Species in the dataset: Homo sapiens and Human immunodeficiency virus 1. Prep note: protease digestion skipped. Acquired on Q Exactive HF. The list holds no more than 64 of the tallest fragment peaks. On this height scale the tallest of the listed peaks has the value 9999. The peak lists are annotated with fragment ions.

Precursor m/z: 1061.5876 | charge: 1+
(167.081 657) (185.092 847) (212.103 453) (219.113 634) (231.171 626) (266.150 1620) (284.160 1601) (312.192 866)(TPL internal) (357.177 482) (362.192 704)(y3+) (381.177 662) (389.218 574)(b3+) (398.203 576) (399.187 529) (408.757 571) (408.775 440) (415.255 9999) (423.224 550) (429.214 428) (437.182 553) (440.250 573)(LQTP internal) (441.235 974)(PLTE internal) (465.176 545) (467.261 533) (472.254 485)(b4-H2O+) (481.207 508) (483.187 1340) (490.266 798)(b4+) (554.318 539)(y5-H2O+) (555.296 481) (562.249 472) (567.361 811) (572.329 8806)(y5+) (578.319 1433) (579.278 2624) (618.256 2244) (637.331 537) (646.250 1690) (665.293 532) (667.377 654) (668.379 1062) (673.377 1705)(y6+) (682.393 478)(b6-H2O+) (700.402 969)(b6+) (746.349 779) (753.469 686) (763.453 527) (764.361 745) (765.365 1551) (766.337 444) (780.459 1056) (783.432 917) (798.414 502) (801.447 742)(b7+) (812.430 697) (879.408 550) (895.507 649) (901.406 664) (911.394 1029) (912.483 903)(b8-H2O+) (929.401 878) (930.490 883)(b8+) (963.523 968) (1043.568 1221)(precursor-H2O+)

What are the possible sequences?
FLQTPLTEL, probability 0.99

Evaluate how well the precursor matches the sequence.
Calculated m/z 1061.5877 implies an error of -0.1 ppm.

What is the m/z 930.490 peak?
That's b8+ at m/z 930.490, in other words the first 8 residues (FLQTPLTE), charge 1+.